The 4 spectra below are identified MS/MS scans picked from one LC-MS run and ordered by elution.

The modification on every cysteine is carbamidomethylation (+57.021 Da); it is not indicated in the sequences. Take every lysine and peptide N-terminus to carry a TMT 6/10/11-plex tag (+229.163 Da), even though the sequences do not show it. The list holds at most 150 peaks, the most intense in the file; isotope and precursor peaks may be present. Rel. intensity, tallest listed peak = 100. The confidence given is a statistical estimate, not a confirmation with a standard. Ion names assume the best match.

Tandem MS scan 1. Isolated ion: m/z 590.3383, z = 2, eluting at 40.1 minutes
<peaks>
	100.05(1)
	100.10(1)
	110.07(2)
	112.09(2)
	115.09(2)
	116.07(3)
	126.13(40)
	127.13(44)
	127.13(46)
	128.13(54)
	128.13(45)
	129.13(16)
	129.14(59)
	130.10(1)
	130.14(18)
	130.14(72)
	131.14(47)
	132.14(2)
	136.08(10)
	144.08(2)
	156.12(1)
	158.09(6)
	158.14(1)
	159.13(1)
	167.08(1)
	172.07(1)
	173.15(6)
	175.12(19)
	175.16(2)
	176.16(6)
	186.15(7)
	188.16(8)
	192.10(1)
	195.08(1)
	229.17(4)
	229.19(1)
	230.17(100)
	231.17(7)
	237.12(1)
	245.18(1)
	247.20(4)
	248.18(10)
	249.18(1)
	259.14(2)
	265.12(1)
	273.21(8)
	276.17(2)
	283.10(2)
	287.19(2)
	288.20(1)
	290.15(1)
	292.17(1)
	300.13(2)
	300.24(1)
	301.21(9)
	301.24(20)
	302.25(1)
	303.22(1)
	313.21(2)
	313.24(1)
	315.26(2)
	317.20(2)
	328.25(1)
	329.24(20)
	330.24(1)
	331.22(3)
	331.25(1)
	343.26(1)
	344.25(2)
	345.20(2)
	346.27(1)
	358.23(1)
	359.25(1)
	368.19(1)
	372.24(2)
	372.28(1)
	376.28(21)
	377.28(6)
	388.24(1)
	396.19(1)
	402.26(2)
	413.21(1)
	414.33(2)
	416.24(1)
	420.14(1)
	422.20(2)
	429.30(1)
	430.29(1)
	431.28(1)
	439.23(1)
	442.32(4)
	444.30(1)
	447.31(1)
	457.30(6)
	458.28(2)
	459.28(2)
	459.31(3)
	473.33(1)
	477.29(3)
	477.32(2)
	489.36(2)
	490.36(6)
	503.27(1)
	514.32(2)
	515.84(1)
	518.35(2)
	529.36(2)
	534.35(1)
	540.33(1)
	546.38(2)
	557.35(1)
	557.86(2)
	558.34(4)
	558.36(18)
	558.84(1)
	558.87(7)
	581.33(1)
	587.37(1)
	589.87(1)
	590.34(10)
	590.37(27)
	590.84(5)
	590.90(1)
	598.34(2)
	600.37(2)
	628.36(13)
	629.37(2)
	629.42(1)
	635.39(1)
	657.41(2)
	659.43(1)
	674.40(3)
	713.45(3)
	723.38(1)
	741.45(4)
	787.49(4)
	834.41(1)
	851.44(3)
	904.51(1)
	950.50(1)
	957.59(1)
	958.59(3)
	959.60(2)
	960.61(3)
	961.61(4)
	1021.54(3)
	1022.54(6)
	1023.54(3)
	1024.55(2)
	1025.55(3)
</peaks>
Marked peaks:
| m/z | ion |
|---|---|
| 175.12 | y1 +R |
| 276.17 | y2 +T |
| 439.23 | y3 +Y |
| 723.38 | y6 +GNI |
| 851.44 | y7 +Q |
| 329.24 | b1 +V |
| 457.30 | b2 +Q |
| 514.32 | b3 +G |
| 628.36 | b4 +N |
| 741.45 | b5 +I |
| 904.51 | b6 +Y |
| 158.09 | y1-NH3 |
| 259.14 | y2-NH3 |
| 422.20 | y3-NH3 |
| 834.41 | y7-NH3 |
| 301.24 | a1 |
| 429.30 | a2 |
| 600.37 | a4 |
| 713.45 | a5 |
| 581.33 | prec-H2O^2 |
| 590.34 | prec^2 |
| 300.13 | int QGN |
| 413.21 | int QGNI |
| 112.09 | R-NH3 immonium |
| 136.08 | Y immonium |
| 230.17 | tag ion |
| 126.13 | tag reporter |
| 127.13 | tag reporter |
| 127.13 | tag reporter |
| 128.13 | tag reporter |
| 128.13 | tag reporter |
| 129.13 | tag reporter |
| 129.14 | tag reporter |
| 130.14 | tag reporter |
| 130.14 | tag reporter |
| 131.14 | tag reporter |
| 132.14 | tag reporter+i |
| 231.17 | tag ion+i |
| 302.25 | a1+i |
| 330.24 | b1+i |
| 590.84 | prec^2+i |
| 629.37 | b4+i |
Rank 1: VQGNIYTR (99%)
Mods: only the fixed ones

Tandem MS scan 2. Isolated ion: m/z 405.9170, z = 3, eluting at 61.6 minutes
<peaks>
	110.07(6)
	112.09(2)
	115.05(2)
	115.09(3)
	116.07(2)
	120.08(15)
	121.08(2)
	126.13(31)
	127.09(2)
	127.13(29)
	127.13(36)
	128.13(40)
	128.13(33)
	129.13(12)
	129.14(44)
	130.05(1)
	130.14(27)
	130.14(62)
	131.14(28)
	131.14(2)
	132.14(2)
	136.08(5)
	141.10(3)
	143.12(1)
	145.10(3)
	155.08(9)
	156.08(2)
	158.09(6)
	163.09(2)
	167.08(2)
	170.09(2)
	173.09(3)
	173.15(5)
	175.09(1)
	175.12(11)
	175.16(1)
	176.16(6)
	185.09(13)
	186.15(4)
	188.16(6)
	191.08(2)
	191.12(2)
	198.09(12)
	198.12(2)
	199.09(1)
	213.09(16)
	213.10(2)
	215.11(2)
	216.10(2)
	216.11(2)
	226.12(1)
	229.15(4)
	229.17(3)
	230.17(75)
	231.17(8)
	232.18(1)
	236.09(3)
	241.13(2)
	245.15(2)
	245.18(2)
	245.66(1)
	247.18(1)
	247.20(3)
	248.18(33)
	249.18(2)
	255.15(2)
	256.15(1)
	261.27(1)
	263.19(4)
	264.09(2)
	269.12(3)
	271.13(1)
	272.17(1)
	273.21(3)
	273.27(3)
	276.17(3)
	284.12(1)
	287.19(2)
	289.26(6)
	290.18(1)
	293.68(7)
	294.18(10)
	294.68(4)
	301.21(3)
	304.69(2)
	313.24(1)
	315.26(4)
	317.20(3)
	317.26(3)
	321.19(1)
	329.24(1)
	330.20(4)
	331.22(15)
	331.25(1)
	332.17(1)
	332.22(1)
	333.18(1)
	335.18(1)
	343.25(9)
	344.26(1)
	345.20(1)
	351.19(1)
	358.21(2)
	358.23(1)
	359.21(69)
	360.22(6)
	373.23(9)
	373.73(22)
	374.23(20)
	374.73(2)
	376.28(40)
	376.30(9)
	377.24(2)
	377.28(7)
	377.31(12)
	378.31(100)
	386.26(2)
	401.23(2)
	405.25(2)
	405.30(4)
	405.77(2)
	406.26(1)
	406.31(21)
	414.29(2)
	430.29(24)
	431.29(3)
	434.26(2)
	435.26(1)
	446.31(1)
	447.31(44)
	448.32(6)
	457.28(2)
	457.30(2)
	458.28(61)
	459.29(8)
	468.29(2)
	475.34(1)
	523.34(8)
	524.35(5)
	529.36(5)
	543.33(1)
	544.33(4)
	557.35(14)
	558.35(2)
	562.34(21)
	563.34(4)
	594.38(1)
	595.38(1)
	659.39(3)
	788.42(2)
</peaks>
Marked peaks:
| m/z | ion |
|---|---|
| 376.28 | y1 +K |
| 447.31 | y2 +A |
| 562.34 | y3 +D |
| 659.39 | y4 +P |
| 330.20 | y4^2 |
| 359.21 | b1 +E |
| 458.28 | b2 +V |
| 557.35 | b3 +V |
| 544.33 | y3-H2O |
| 321.19 | y4-H2O^2 |
| 331.22 | a1 |
| 430.29 | a2 |
| 529.36 | a3 |
| 284.12 | int PDA |
| 230.17 | tag ion |
| 126.13 | tag reporter |
| 127.13 | tag reporter |
| 127.13 | tag reporter |
| 128.13 | tag reporter |
| 128.13 | tag reporter |
| 129.13 | tag reporter |
| 129.14 | tag reporter |
| 130.14 | tag reporter |
| 130.14 | tag reporter |
| 131.14 | tag reporter |
| 131.14 | tag reporter |
| 132.14 | tag reporter+i |
| 231.17 | tag ion+i |
| 232.18 | tag ion+2i |
| 332.22 | a1+i |
| 360.22 | b1+i |
| 377.28 | y1+i |
| 431.29 | a2+i |
| 448.32 | y2+i |
| 459.29 | b2+i |
| 558.35 | b3+i |
| 563.34 | y3+i |
Rank 1: EVVPDAK (98%)
Mods: only the fixed ones

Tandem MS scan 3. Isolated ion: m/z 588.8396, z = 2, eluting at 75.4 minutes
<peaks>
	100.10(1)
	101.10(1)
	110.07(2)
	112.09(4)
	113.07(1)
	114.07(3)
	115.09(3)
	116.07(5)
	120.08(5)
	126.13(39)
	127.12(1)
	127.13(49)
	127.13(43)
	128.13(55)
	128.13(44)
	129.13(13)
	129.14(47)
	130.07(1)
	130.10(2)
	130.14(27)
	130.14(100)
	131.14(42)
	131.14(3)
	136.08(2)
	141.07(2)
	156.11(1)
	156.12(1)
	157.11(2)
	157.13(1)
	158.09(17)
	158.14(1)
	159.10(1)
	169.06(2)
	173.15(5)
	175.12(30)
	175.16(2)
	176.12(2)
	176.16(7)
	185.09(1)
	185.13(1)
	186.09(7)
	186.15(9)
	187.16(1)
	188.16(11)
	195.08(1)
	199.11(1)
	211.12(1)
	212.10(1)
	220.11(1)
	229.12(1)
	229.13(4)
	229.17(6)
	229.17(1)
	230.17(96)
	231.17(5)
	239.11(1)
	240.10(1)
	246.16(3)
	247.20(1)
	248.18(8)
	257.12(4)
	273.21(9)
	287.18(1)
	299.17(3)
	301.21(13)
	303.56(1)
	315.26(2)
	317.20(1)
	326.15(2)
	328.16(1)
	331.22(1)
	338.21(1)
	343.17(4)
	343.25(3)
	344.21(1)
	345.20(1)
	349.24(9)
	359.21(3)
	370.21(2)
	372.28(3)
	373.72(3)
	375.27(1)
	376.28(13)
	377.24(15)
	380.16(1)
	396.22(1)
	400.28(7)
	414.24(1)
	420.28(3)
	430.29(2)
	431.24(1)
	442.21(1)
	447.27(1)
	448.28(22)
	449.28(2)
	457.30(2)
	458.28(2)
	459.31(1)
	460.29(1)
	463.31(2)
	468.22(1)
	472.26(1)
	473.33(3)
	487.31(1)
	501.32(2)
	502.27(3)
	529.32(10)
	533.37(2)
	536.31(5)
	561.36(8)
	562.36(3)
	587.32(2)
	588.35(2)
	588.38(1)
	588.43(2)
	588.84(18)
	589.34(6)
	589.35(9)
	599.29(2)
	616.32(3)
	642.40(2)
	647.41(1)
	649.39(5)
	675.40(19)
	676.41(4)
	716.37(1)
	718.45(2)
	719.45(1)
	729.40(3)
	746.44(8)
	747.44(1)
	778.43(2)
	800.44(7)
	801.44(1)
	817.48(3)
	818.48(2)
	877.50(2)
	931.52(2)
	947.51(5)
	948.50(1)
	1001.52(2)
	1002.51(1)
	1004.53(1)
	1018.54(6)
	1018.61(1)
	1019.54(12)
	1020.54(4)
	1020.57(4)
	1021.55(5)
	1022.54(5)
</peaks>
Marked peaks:
| m/z | ion |
|---|---|
| 175.12 | y1 +R |
| 246.16 | y2 +A |
| 431.24 | y4 +AN |
| 502.27 | y5 +A |
| 616.32 | y6 +N |
| 729.40 | y7 +L |
| 800.44 | y8 +A |
| 377.24 | b1 +F |
| 448.28 | b2 +A |
| 561.36 | b3 +L |
| 675.40 | b4 +N |
| 746.44 | b5 +A |
| 817.48 | b6 +A |
| 931.52 | b7 +N |
| 157.11 | y1-H2O |
| 158.09 | y1-NH3 |
| 229.13 | y2-NH3 |
| 343.17 | y3-NH3 |
| 599.29 | y6-NH3 |
| 349.24 | a1 |
| 420.28 | a2 |
| 533.37 | a3 |
| 647.41 | a4 |
| 718.45 | a5 |
| 588.84 | prec^2 |
| 257.12 | int NAA |
| 299.17 | int ALN |
| 328.16 | int AANA |
| 370.21 | int ALNA |
| 112.09 | R-NH3 immonium |
| 120.08 | F immonium |
| 230.17 | tag ion |
| 126.13 | tag reporter |
| 127.12 | tag reporter |
| 127.13 | tag reporter |
| 127.13 | tag reporter |
| 128.13 | tag reporter |
| 128.13 | tag reporter |
| 129.13 | tag reporter |
| 129.14 | tag reporter |
| 130.14 | tag reporter |
| 130.14 | tag reporter |
| 131.14 | tag reporter |
| 131.14 | tag reporter |
| 159.10 | y1-NH3+i |
| 176.12 | y1+i |
| 231.17 | tag ion+i |
| 449.28 | b2+i |
| 562.36 | b3+i |
| 589.34 | prec^2+i |
| 676.41 | b4+i |
| 719.45 | a5+i |
| 747.44 | b5+i |
| 801.44 | y8+i |
| 818.48 | b6+i |
Rank 1: FALNAANAR (99%)
Mods: only the fixed ones

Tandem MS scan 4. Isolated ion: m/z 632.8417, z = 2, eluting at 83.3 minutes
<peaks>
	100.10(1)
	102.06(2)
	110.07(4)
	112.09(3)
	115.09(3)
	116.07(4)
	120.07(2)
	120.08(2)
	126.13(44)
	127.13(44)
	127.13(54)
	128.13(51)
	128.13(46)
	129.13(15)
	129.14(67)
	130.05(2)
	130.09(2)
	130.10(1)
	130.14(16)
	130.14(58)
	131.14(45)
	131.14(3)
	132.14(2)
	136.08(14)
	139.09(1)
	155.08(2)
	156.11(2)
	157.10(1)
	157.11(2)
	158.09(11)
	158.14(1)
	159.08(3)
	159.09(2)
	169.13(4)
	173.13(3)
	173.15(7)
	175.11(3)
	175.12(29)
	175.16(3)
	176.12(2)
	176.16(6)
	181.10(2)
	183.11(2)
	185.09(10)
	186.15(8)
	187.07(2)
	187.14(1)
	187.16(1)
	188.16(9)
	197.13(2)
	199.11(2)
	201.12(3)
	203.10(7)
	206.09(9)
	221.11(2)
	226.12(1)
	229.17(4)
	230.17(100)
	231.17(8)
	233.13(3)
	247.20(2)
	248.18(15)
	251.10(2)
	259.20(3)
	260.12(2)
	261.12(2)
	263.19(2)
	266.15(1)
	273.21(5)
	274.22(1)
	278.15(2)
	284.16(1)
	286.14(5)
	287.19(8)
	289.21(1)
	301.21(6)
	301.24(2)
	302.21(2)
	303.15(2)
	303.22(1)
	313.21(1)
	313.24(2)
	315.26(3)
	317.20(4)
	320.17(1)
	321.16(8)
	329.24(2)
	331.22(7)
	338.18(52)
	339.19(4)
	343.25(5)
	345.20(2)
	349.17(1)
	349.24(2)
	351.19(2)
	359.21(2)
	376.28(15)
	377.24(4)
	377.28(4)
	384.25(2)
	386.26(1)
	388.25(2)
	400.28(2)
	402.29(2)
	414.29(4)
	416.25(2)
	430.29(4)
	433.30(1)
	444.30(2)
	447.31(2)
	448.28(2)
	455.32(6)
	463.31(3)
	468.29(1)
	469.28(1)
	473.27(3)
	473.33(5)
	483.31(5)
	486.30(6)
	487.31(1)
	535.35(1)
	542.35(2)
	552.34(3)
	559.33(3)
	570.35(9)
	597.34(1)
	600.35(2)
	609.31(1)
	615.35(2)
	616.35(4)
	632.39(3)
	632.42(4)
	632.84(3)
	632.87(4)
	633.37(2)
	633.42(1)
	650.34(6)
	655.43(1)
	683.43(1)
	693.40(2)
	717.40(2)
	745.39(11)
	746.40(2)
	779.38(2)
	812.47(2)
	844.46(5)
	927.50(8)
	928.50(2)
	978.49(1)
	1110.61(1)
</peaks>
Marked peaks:
| m/z | ion |
|---|---|
| 175.12 | y1 +R |
| 338.18 | y2 +Y |
| 978.49 | y8 |
| 287.19 | b1 +G |
| 384.25 | b2 +P |
| 483.31 | b3 +V |
| 570.35 | b4 +S |
| 683.43 | b5 +I |
| 812.47 | b6 +E |
| 927.50 | b7 +D |
| 157.11 | y1-H2O |
| 158.09 | y1-NH3 |
| 320.17 | y2-H2O |
| 321.16 | y2-NH3 |
| 552.34 | b4-H2O |
| 259.20 | a1 |
| 455.32 | a3 |
| 542.35 | a4 |
| 655.43 | a5 |
| 632.84 | prec^2 |
| 266.15 | int PVS-H2O |
| 284.16 | int PVS |
| 102.06 | E immonium |
| 112.09 | R-NH3 immonium |
| 136.08 | Y immonium |
| 230.17 | tag ion |
| 126.13 | tag reporter |
| 127.13 | tag reporter |
| 127.13 | tag reporter |
| 128.13 | tag reporter |
| 128.13 | tag reporter |
| 129.13 | tag reporter |
| 129.14 | tag reporter |
| 130.14 | tag reporter |
| 130.14 | tag reporter |
| 131.14 | tag reporter |
| 131.14 | tag reporter |
| 132.14 | tag reporter+i |
| 176.12 | y1+i |
| 231.17 | tag ion+i |
| 339.19 | y2+i |
| 928.50 | b7+i |
Rank 1: GPVSIEDYR (99%)
Mods: only the fixed ones

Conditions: Peptides were generated by digestion with trypsin. Mass spectrometer Q Exactive HF, fragmentation HCD.